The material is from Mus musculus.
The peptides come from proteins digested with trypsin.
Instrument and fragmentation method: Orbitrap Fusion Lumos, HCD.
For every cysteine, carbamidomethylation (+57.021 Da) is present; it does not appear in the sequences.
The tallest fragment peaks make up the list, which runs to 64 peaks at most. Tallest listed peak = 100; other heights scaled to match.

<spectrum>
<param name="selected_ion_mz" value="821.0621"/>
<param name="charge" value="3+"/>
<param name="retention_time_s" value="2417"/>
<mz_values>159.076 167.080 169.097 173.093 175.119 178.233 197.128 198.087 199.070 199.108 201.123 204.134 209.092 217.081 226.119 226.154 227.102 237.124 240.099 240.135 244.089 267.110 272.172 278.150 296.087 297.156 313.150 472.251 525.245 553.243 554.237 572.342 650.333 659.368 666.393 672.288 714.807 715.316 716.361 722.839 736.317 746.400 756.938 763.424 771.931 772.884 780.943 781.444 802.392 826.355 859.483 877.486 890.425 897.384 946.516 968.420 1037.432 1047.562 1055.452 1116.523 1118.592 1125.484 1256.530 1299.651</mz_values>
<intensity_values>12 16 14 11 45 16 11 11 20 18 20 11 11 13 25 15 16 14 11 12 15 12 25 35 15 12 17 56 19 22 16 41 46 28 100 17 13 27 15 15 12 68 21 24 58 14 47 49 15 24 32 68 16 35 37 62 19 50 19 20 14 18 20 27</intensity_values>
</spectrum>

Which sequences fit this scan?
DSVNHLCAASSNSATSISSPSQLK (0.99)

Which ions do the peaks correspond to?
313.150 (PSQ internal), 572.342 (y5), 659.368 (y6), 672.288 (b13 2+), 746.400 (y7), 826.355 (b7), 859.483 (y8), 897.384 (b8), 946.516 (y9), 968.420 (b9), 1037.432 (b10-H2O), 1047.562 (y10), 1055.452 (b10), 1118.592 (y11), 1256.530 (b12)

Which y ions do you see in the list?
y5, y6, y7, y8, y9, y10 and y11.

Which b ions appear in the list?
b7, b8, b9, b10, b12 and b13.

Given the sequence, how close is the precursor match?
The calculated m/z is 821.0590, so the error is +3.8 ppm.

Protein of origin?
Zinc finger FYVE domain-containing protein (Zfyve9, A2A8R0), residues 223 to 246.